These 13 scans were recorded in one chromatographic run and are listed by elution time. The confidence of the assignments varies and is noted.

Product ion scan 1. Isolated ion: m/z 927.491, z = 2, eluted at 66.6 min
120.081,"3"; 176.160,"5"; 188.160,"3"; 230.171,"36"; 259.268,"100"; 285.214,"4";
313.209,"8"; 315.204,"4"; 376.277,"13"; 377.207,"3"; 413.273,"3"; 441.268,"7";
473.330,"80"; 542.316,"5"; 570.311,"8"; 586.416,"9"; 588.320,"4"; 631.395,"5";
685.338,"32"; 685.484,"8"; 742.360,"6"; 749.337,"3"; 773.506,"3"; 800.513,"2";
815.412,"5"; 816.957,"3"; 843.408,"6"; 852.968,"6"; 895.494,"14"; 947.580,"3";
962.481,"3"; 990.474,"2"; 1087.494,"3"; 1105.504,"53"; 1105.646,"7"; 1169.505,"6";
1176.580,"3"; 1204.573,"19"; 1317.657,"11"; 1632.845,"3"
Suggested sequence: [TMT6plex]-M[Oxidation]QEN[Deamidated]GTFDVLPK[TMT6plex] (confidence 95%)
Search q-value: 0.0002
Peak identities: y1 376.277, y2 473.330, y3 586.416, y4 685.484, y5 800.513, y6 947.580, y8 1105.646, b1 377.207, b4 749.337, b8 1169.505, b2-CH4SO 441.268, b3-CH4SO 570.311, b4-CH4SO 685.338, b5-CH4SO 742.360, b6-CH4SO 843.408, b7-CH4SO 990.474, b8-CH4SO 1105.504, b9-CH4SO 1204.573, b10-CH4SO 1317.657, prec-CH4SO++ 895.494, immonium F 120.081, whole tag 230.171

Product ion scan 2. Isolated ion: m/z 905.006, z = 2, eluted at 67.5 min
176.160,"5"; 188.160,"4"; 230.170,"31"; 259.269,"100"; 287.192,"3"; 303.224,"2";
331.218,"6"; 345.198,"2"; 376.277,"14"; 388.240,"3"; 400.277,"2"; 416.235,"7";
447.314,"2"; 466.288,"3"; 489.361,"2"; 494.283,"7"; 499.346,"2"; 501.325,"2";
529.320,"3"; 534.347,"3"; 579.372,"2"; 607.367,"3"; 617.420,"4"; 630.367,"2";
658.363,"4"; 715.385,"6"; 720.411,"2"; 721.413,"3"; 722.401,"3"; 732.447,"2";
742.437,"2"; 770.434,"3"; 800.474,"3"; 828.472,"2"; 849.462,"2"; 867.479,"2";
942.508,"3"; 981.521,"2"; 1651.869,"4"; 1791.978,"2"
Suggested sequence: [TMT6plex]-TYINQLN[Deamidated]DQIK[TMT6plex] (confidence 70%); else [TMT6plex]-TYINQLNDQIK[TMT6plex] with an M+1 precursor (confidence 15%); else [TMT6plex]-TYIN[Deamidated]QLNDQIK[TMT6plex] (confidence 5%)
Peak identities for the leading candidate: y1 376.277, y2 489.361, y3 617.420, y4 732.447, b1 331.218, b2 494.283, b3 607.367, b4 721.413, b5 849.462, a1 303.224, a2 466.288, a3 579.372, whole tag 230.170

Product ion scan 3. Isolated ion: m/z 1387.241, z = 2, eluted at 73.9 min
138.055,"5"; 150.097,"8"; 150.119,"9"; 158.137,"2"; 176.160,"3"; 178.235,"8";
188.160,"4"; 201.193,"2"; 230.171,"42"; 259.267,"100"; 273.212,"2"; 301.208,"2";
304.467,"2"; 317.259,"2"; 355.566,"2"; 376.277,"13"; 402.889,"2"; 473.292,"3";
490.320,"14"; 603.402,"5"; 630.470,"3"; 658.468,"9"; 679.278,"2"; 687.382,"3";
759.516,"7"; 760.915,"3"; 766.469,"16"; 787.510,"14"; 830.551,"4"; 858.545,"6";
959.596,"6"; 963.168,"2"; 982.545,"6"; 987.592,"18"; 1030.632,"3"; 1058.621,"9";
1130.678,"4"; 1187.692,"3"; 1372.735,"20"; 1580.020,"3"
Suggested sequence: [TMT6plex]-AK[TMT6plex]EAEAAGADFVGDTDYINK[TMT6plex] with an M+1 precursor (confidence 99%)
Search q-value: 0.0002
Peak identities: y1 376.277, y2 490.320, y3 603.402, y4 766.469, y6 982.545, b1 301.208, b2 658.468, b3 787.510, b4 858.545, b5 987.592, b6 1058.621, y2-NH3 473.292, a1 273.212, a2 630.470, a3 759.516, a4 830.551, a5 959.596, a6 1030.632, whole tag 230.171

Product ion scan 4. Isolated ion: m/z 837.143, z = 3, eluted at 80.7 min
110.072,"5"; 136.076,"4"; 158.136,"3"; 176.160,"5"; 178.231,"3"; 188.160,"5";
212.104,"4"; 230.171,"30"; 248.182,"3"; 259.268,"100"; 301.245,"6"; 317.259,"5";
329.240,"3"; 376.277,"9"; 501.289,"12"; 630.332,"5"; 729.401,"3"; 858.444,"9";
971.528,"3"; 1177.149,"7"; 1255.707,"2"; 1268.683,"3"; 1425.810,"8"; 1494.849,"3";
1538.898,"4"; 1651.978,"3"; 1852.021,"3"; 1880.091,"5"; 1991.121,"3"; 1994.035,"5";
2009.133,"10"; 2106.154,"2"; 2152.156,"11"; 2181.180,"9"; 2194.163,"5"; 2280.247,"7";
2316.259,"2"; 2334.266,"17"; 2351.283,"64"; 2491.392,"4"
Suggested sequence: [TMT6plex]-VGDEVEIIGLQEENK[TMT6plex]K[TMT6plex] with a sodium ion in place of a proton (+21.982 Da) (unlocalised) (confidence 90%)
Peak identities: y1 376.277, y6 1255.707, y8 1425.810, y9 1538.898, y10 1651.978, y12 1880.091, y13 2009.133, y15 2181.180, b1 329.240, b3 501.289, b4 630.332, b5 729.401, b6 858.444, b7 971.528, y13-H2O 1991.121, y14-H2O 2106.154, a1 301.245, whole tag 230.171

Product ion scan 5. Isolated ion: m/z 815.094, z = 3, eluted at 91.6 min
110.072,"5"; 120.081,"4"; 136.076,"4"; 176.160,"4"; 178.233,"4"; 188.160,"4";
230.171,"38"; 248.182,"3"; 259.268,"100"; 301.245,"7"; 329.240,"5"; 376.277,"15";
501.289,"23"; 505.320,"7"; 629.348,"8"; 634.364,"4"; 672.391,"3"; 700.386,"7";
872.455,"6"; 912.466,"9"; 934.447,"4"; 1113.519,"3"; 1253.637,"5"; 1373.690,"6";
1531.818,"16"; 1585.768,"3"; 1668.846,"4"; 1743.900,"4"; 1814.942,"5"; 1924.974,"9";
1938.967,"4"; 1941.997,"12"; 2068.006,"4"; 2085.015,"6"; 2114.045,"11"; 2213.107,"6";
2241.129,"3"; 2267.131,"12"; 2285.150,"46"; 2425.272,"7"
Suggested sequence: [TMT6plex]-VGDQAPDFTVLTNSLEEK[TMT6plex] with a sodium ion in place of a proton (+21.982 Da) (unlocalised) (confidence 40%); else something else (confidence 60%)
Peak identities: y1 376.277, y2 505.320, y3 634.364, y13 1743.900, y13++ 872.455, y14 1814.942, b1 329.240, b3 501.289, b4 629.348, b5 700.386, b7 934.447, b16 1938.967, b17 2068.006, y15-H2O 1924.974, a1 301.245, a5 672.391, immonium F 120.081, whole tag 230.171

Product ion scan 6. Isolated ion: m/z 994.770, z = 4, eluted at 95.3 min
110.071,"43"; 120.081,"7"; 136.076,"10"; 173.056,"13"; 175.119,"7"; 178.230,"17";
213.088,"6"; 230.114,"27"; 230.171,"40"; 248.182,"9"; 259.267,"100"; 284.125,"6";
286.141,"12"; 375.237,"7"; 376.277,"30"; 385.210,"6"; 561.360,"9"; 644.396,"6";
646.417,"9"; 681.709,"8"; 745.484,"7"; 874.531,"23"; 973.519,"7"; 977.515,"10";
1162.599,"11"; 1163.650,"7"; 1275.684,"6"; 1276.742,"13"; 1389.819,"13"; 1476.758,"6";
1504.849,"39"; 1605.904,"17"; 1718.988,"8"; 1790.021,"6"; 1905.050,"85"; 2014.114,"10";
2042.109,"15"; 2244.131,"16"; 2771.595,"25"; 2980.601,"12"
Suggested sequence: [TMT6plex]-GVIFVEPGTEVYEGMIVGEHNRDN[Deamidated]DLVVNVSK[TMT6plex] with an M+1 precursor (confidence 25%); else [TMT6plex]-GVIFVEPGTEVYEGMIVGEHN[Deamidated]RDNDLVVNVSK[TMT6plex] with an M+1 precursor (confidence 25%); else something else (confidence 50%)
Peak identities for the leading candidate: y1 376.277, b4 646.417, b5 745.484, b6 874.531, immonium H 110.071, immonium F 120.081, immonium Y 136.076, whole tag 230.171

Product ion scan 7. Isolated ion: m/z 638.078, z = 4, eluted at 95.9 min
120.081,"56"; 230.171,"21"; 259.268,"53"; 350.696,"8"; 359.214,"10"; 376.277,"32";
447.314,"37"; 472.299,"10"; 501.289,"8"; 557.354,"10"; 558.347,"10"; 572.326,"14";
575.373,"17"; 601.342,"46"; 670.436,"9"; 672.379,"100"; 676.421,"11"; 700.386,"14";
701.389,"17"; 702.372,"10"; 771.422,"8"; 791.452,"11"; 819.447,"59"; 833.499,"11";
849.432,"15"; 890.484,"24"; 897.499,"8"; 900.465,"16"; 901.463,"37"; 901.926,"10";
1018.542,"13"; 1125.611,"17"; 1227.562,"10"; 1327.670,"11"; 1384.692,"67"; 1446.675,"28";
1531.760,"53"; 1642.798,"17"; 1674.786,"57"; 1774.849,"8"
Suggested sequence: [TMT6plex]-ELEAFAQFGSDLDQATQAK[TMT6plex] plus a sodium ion in place of a proton (+21.982 Da), site not determined (confidence 90%)
Peak identities: y1 376.277, y2 447.314, y3 575.373, y4 676.421, y10 1327.670, y11 1384.692, y12 1531.760, b1 359.214, b2 472.299, b3 601.342, b4 672.379, b5 819.447, b6 890.484, b7 1018.542, b11 1446.675, b13 1674.786, y3-NH3 558.347, y13-NH3 1642.798, a5 791.452, immonium F 120.081, whole tag 230.171

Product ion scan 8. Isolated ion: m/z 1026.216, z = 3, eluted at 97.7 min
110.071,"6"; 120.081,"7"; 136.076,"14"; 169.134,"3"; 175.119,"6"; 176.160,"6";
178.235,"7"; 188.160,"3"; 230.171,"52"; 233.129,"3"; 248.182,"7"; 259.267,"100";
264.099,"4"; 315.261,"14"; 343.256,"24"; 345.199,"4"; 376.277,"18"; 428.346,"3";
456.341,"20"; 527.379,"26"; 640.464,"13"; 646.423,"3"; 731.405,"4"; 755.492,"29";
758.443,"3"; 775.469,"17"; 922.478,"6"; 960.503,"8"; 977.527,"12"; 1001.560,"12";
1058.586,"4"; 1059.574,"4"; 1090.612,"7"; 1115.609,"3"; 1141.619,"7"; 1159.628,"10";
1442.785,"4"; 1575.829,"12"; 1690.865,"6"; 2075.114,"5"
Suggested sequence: [TMT6plex]-LIAIDMDGTLLN[Deamidated]DEQLISDENRK[TMT6plex] with an M+1 precursor (confidence 90%)
Peak identities: y1 376.277, y3 646.423, y4 775.469, y6 977.527, y7 1090.612, y11 1575.829, y12 1690.865, b1 343.256, b2 456.341, b3 527.379, b4 640.464, b5 755.492, b7 1001.560, b8 1058.586, b9 1159.628, y4-NH3 758.443, y6-NH3 960.503, y10-H2O 1442.785, b9-H2O 1141.619, a1 315.261, a2 428.346, whole tag 230.171

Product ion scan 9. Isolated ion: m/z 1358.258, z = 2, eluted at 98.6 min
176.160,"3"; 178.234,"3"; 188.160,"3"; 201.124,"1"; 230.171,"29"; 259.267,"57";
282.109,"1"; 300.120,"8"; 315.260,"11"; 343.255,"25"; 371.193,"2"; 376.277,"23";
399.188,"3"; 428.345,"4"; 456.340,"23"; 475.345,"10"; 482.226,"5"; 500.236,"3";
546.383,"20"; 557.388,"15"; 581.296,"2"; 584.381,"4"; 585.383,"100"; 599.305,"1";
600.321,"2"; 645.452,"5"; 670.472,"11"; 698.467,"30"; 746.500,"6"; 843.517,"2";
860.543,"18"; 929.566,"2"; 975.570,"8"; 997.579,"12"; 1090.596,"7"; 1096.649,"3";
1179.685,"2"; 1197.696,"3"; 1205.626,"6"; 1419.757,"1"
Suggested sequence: [TMT6plex]-LLEIPSDVTVTLN[Deamidated]DN[Deamidated]NTVAVK[TMT6plex] (confidence 95%)
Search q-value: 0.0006
Peak identities: y1 376.277, y2 475.345, y3 546.383, y4 645.452, y5 746.500, y6 860.543, y7 975.570, y8 1090.596, y9 1205.626, y11 1419.757, b1 343.255, b2 456.340, b3 585.383, b4 698.467, b7 997.579, b8 1096.649, b9 1197.696, y6-NH3 843.517, b9-H2O 1179.685, a1 315.260, a2 428.345, a3 557.388, a4 670.472, VT internal 201.124, PSD-H2O internal 282.109, PSD internal 300.120, PSDV internal 399.188, PSDVT internal 500.236, PSDVTV internal 599.305, whole tag 230.171

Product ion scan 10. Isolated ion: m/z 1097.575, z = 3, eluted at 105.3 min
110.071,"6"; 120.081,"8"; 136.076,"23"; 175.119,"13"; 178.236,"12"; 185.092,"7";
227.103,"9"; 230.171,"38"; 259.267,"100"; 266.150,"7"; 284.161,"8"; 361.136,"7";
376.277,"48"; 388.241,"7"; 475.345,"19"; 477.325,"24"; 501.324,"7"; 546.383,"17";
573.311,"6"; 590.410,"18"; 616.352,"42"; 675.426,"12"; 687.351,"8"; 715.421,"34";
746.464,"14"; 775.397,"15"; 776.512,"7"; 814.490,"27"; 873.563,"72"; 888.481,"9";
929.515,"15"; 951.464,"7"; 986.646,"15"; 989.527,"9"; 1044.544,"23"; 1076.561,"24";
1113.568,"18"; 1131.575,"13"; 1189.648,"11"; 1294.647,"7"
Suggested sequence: [TMT6plex]-SALDVVDDSYAN[Deamidated]GIYDEFVIPSVITK[TMT6plex] with an M+1 precursor (confidence 85%); else something else (confidence 15%)
Peak identities: y1 376.277, y2 477.325, y3 590.410, y5 776.512, y6 873.563, y7 986.646, b2 388.241, b3 501.324, b4 616.352, b5 715.421, b6 814.490, b7 929.515, b8 1044.544, b9 1131.575, b10 1294.647, b9-H2O 1113.568, PS internal 185.092, PSV-H2O internal 266.150, PSV internal 284.161, immonium F 120.081, immonium Y 136.076, whole tag 230.171

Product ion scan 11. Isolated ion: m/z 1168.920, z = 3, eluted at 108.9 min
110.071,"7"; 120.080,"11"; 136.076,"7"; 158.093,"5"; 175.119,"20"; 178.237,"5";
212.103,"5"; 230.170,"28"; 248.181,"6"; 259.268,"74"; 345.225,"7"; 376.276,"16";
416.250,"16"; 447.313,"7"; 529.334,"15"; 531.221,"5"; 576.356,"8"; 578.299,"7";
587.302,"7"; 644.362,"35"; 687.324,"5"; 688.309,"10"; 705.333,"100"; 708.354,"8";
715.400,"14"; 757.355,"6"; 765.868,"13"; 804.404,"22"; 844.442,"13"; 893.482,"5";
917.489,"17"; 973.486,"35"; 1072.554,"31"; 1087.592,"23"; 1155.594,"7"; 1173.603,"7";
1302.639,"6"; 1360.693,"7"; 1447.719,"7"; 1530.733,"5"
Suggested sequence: [TMT6plex]-WIN[Deamidated]AEEVTENNIAELTSGTDGIIVPGGFGDR (confidence 99%)
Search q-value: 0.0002
Peak identities: y1 175.119, y7 705.333, y8 804.404, y9 917.489, y11 1087.592, y14 1360.693, y15 1447.719, b1 416.250, b2 529.334, b3 644.362, b4 715.400, b5 844.442, b6 973.486, b7 1072.554, b8 1173.603, b9 1302.639, b11 1530.733, y1-NH3 158.093, y7-H2O 687.324, y7-NH3 688.309, b8-H2O 1155.594, PGG internal 212.103, PGGFGD internal 531.221, immonium F 120.080, whole tag 230.170

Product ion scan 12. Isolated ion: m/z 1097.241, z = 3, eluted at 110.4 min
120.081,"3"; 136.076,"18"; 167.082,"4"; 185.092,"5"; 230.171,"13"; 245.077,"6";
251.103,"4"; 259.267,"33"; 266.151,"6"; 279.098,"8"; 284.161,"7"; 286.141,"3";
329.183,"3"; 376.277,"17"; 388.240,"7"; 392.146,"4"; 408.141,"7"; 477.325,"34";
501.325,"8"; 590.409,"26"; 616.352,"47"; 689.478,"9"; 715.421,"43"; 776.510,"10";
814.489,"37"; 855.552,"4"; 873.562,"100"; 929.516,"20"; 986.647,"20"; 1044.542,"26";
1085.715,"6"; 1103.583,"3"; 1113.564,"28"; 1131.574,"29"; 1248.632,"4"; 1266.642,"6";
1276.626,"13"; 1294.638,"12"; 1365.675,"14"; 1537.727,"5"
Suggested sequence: [TMT6plex]-SALDVVDDSYAN[Deamidated]GIYDEFVIPSVITK[TMT6plex] (confidence 95%)
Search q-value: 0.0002
Peak identities: y1 376.277, y2 477.325, y3 590.409, y4 689.478, y5 776.510, y6 873.562, y7 986.647, y8 1085.715, b2 388.240, b3 501.325, b4 616.352, b5 715.421, b6 814.489, b7 929.516, b8 1044.542, b9 1131.574, b10 1294.638, b11 1365.675, b13 1537.727, y6-H2O 855.552, b9-H2O 1113.564, b10-H2O 1276.626, a9 1103.583, a10 1266.642, PS-H2O internal 167.082, PS internal 185.092, DE internal 245.077, SY internal 251.103, PSV-H2O internal 266.151, YD internal 279.098, PSV internal 284.161, N[Deamidated]GI internal 286.141, DEF internal 392.146, YDE internal 408.141, immonium F 120.081, immonium Y 136.076, whole tag 230.171

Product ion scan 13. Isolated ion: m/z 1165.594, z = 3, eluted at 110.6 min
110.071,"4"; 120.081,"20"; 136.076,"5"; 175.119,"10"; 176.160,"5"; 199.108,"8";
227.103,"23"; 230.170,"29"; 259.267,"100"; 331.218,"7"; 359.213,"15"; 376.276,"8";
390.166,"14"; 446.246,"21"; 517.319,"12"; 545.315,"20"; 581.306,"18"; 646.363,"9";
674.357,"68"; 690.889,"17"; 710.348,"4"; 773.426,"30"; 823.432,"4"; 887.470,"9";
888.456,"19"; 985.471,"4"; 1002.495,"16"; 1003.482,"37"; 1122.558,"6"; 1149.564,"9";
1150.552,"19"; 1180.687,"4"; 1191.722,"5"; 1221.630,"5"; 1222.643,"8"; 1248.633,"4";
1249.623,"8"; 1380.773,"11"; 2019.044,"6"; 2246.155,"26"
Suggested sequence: [TMT6plex]-ESVEVN[Deamidated]N[Deamidated]FVPEYLTFDAEK[TMT6plex]LEGTFTR (confidence 80%); else [TMT6plex]-ESVEVNN[Deamidated]FVPEYLTFDAEK[TMT6plex]LEGTFTR with an M+1 precursor (confidence 10%); else [TMT6plex]-ESVEVN[Deamidated]NFVPEYLTFDAEK[TMT6plex]LEGTFTR with an M+1 precursor (confidence 10%)
Either deamidation, or the instrument picked a heavier isotope.
Peak identities for the leading candidate: y1 175.119, y5 581.306, y6 710.348, y7 823.432, y8 1180.687, y10 1380.773, y10++ 690.889, y17 2246.155, b1 359.213, b2 446.246, b3 545.315, b4 674.357, b5 773.426, b6 888.456, b7 1003.482, b8 1150.552, b9 1249.623, y9-H2O++ 646.363, b7-H2O 985.471, a1 331.218, a3 517.319, a8 1122.558, a9 1221.630, PE-CO internal 199.108, PE internal 227.103, PEY internal 390.166, immonium F 120.081, immonium Y 136.076, whole tag 230.170

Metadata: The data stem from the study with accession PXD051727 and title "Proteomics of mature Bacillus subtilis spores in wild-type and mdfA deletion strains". Sample from Bacillus subtilis PY79. Sample conditions: strain: PY79; material: mature spores; extract: high pH reversed-phase peptide fraction; fraction: 3. The peptides result from digestion with trypsin. The peptides were measured on Orbitrap Fusion.